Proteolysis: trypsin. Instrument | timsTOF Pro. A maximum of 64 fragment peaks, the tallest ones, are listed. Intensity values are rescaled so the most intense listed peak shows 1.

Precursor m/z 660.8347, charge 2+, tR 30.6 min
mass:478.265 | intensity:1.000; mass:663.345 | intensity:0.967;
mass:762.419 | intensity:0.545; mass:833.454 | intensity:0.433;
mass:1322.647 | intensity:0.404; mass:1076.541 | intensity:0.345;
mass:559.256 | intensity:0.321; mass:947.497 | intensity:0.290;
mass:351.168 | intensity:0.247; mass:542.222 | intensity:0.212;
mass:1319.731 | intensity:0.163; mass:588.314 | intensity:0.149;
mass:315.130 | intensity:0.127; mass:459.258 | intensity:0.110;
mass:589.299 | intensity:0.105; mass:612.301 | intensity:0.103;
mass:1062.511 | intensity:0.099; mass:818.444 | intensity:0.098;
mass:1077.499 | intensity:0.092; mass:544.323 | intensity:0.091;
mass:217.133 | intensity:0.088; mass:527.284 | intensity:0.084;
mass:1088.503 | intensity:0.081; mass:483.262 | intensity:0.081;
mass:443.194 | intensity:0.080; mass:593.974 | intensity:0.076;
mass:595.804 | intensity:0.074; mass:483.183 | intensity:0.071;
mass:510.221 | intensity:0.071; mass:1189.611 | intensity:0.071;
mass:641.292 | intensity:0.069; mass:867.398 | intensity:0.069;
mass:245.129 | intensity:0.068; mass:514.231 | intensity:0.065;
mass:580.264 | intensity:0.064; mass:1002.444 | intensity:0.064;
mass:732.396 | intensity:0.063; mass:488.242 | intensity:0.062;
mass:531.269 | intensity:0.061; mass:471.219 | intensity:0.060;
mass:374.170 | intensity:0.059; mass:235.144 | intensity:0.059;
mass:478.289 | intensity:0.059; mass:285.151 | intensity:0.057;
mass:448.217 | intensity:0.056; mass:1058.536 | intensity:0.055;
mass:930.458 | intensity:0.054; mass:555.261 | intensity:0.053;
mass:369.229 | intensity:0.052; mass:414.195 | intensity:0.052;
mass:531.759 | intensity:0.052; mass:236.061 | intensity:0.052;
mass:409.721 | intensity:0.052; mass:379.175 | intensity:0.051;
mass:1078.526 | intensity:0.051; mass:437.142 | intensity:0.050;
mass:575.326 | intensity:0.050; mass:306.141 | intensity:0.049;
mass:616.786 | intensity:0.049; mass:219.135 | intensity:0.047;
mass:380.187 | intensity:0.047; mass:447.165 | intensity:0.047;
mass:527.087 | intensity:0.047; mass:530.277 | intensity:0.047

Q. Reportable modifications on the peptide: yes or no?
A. Negative.

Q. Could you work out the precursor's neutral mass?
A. It comes to 1319.655 Da, via (m/z − 1.00728) × 2.

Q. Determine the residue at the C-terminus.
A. Lysine (K).

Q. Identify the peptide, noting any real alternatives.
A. MLENAVGQPSFK - 99%

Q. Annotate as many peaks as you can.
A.
217.133: a2
245.129: b2
315.130: internal ENA
374.170: b3
414.195: internal ENAV
478.265: y4
542.222: b5-NH3
559.256: b5
588.314: y5-H2O
589.299: y5-NH3
641.292: b6-NH3
663.345: y6
762.419: y7
833.454: y8
930.458: y9-NH3
947.497: y9
1058.536: y10-H2O
1076.541: y10
1189.611: y11

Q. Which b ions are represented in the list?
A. b2, b3 and b5.

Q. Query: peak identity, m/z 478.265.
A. The identity of the m/z 478.265 peak is y4: the last 4 residues (PSFK), charge 1+.

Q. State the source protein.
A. Ketol-acid reductoisomerase (NADP(+)) (ilvC, B8GXW2), residues 292 to 303.

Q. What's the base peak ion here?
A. m/z 478.265 corresponds to y4, i.e. the last 4 residues (PSFK), charge 1+.